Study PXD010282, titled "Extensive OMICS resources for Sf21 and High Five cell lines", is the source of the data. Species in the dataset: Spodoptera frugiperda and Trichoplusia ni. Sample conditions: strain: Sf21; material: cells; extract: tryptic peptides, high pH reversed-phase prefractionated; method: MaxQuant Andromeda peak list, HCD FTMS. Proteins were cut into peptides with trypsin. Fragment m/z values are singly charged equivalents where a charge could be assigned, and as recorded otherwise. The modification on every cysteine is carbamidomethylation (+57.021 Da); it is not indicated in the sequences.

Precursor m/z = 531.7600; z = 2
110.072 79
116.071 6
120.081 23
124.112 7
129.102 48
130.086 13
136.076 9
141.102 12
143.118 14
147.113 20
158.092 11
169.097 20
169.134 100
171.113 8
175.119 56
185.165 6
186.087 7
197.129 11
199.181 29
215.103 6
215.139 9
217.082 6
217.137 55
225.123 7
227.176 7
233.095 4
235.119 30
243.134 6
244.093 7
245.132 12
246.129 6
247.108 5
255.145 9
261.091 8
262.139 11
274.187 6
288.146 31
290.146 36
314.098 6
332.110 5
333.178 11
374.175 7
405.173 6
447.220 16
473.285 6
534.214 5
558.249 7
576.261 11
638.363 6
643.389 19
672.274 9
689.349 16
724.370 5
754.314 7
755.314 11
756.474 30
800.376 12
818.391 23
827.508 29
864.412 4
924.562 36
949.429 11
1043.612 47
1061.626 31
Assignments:
| m/z | ion |
|---|---|
| 129.10 | y_1-18 |
| 130.09 | y_1-17 |
| 147.11 | y_1 |
| 217.14 | a_2 |
| 245.13 | b_2 |
| 262.14 | y_2 |
| 333.18 | y_3 |
| 374.18 | b_3 |
| 447.22 | y_4 |
| 558.25 | y_5-18 |
| 576.26 | y_5 |
| 689.35 | y_6 |
| 800.38 | y_7-18 |
| 818.39 | y_7 |
| 949.43 | y_8 |
Likeliest peptide: LMELENADK, probability 99%
Modifications: none; Formula: C44H75N11O17S; Monoisotopic mass: 1061.5063 Da; Precursor error: -0.8 ppm; Neutral mass: 1061.505 Da; Order not fixed by the main ion series: none